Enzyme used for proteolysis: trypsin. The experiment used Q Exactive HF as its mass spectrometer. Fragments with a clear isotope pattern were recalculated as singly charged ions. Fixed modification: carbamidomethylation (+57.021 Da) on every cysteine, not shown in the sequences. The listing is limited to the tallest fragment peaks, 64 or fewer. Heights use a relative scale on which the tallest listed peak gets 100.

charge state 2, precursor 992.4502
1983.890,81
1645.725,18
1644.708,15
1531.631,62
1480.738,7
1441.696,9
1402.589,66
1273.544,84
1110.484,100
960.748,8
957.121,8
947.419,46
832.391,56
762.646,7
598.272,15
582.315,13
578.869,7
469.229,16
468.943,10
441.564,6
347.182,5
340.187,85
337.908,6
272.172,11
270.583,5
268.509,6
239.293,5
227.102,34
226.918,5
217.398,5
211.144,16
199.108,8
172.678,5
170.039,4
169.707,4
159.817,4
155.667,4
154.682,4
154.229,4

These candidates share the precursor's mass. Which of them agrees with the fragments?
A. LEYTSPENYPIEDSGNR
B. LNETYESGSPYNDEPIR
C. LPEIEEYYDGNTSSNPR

C fits best.

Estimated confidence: 99%
Interpreted peaks: 1110.484 y10; 340.187 b3; 1273.544 y11; 1983.890 precursor; 1402.589 y12; 1531.631 y13; 832.391 y8; 947.419 y9; 227.102 int(PE); 1645.725 y14 isotope; 211.144 b2; 469.229 int(PEIE); 1644.708 y14; 598.272 int(PEIEE); 582.315 b5; 272.172 y2; 199.108 int(PE-CO)